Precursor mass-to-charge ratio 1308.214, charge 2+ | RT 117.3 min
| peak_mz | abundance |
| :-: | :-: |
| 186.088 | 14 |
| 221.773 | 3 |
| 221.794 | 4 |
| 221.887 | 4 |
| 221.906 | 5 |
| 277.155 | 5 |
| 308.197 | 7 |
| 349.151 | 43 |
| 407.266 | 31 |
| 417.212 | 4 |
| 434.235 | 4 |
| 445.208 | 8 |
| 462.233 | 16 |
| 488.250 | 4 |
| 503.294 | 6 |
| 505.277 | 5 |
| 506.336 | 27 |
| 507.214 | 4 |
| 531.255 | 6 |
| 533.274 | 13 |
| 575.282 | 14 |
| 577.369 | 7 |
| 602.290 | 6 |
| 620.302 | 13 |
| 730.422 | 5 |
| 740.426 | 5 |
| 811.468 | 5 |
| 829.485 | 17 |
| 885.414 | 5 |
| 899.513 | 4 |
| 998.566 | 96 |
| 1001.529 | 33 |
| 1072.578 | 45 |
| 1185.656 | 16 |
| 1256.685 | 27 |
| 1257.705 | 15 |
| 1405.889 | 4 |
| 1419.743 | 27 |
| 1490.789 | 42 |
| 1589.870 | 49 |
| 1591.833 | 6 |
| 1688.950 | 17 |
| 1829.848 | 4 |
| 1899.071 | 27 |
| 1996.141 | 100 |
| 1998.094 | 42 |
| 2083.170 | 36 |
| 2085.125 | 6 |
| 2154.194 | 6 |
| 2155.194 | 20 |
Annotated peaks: 503.294 = y_4, 730.422 = y_6 +NI, 829.485 = y_7 +V, 1001.529 = y_9 +GD, 1072.578 = y_10 +A, 1185.656 = y_11 +I, 1256.685 = y_12 +A, 1419.743 = y_13 +Y, 1490.789 = y_14 +A, 1589.870 = y_15 +V, 1688.950 = y_16 +V, 1899.071 = y_18 +PL, 1996.141 = y_19 +P, 998.566 = y_19++, 2083.170 = y_20 +S, 2154.194 = y_21 +A, 186.088 = b_2 +AN, 349.151 = b_3 +Y, 462.233 = b_4 +L, 533.274 = b_5 +A, 620.302 = b_6 +S, 811.468 = y_7-H2O, 445.208 = b_4-NH3, 602.290 = b_6-H2O, 505.277 = a_5, 277.155 = internal-YL, 308.197 = internal-PPL, 407.266 = internal-PPLV, 506.336 = internal-PPLVV, 577.369 = internal-PPLVVA
Best match: ANYLASPPLVVAYAIAGDVNINLTR - 99%
Mods: none | Formula: C119H191N31O35 | Monoisotopic mass: 2614.4119 Da | Bond coverage: 17 of 24 | Protein: Aconitate hydratase (Pden_4301, A1BA21) | Order taken from the database: A1-N2, P8-L9, G17-D18, N20-I21, N22-R25

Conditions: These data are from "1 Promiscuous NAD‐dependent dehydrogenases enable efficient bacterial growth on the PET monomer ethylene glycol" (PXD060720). organism=Paracoccus denitrificans SD1. Sample conditions: material: cells. Protease used: trypsin. Fragment spectra were generated by HCD and measured on Orbitrap Exploris 480.